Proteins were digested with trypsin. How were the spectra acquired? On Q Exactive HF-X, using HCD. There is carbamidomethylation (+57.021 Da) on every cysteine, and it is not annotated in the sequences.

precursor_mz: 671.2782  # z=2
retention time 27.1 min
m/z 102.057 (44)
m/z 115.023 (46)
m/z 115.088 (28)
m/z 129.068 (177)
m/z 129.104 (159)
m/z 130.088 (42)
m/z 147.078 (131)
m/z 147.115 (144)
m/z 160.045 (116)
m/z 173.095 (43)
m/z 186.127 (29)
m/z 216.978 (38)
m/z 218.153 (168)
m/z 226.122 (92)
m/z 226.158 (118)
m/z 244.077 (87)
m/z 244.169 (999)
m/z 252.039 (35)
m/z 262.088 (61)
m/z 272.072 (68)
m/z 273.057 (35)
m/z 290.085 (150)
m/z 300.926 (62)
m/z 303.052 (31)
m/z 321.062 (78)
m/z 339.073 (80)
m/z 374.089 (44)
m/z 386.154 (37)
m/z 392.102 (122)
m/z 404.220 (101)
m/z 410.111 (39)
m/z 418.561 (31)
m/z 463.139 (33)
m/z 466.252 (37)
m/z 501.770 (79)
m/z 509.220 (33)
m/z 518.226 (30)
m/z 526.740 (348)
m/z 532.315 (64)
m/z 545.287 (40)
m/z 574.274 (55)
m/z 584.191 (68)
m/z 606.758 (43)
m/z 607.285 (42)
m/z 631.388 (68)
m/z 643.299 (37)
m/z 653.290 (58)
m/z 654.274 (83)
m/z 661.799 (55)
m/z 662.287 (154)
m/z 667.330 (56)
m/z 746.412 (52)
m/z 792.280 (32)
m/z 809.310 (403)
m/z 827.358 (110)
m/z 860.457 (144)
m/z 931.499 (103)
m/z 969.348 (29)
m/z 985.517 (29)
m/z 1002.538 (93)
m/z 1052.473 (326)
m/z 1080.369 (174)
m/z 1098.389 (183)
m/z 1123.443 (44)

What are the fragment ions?
a1 at 102.06, y1-H2O at 129.10, y1-NH3 at 130.09, y1 at 147.12, int(PQ) at 226.12, y2-H2O at 226.16, y2 at 244.17, a2 at 262.09, b2-H2O at 272.07, b2 at 290.09, int(CPQ) at 386.15, y9-NH3++ at 518.23, y9++ at 526.74, y10++ at 606.76, y6 at 667.33, y7 at 827.36, y9 at 1052.47, b9-H2O at 1080.37, b9 at 1098.39

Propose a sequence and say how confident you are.
- ECPQCGNHDPK - almost certain, 99%